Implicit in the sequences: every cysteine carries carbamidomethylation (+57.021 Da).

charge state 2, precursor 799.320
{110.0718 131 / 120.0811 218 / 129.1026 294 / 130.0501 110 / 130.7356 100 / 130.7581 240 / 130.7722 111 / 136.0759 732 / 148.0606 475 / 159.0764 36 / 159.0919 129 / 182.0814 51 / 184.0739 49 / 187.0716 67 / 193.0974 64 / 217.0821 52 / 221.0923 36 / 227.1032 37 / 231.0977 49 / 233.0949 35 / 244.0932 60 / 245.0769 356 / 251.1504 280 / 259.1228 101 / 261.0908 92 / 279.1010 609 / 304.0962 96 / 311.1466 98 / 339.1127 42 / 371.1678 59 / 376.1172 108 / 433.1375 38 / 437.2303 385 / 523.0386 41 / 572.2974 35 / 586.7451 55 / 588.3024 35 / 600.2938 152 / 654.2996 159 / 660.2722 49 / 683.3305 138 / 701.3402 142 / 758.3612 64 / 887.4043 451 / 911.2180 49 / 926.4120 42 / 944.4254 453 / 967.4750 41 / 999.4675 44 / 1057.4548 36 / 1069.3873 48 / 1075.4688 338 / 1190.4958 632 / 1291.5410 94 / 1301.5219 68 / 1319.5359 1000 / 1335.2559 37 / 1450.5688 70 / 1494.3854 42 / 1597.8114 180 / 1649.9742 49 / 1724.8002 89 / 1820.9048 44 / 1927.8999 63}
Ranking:
- LHWYTGEGMDEME | 0.99
PTMs: none
Molecular formula: C69H96N16O24S2
Theoretical neutral mass: 1596.6225 Da
Intensity explained: 75%
Cleavages seen: 11 of 12
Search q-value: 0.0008
Measured neutral mass: 1596.625 Da
Fragment ions:
ion	m/z
y1	148.06
y2	279.10
b2	251.15
b3	437.23
b4	600.29
b5	701.34
b6	758.36
b7	887.40
b8	944.43
b9	1075.47
b10	1190.50
b11	1319.54
b11++	660.27
b12	1450.57
y1-H2O	130.05
y2-H2O	261.09
b5-H2O	683.33
b8-H2O	926.41
b9-H2O	1057.45
b10-H2O++	586.75
b11-H2O	1301.52
a4	572.30
a11	1291.54
internal-TG	159.08
internal-GE	187.07
internal-DE-CO	217.08
internal-GEG	244.09
internal-DE	245.08
internal-GMD	304.10
internal-MDE	376.12
internal-EGMD	433.14
Imm-H	110.07
Imm-Y	136.08
Imm-W	159.09

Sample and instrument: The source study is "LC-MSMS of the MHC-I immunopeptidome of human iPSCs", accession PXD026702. Organism of origin: Homo sapiens. Note that the peptides were measured with no protease digestion. Instrument: Q Exactive HF.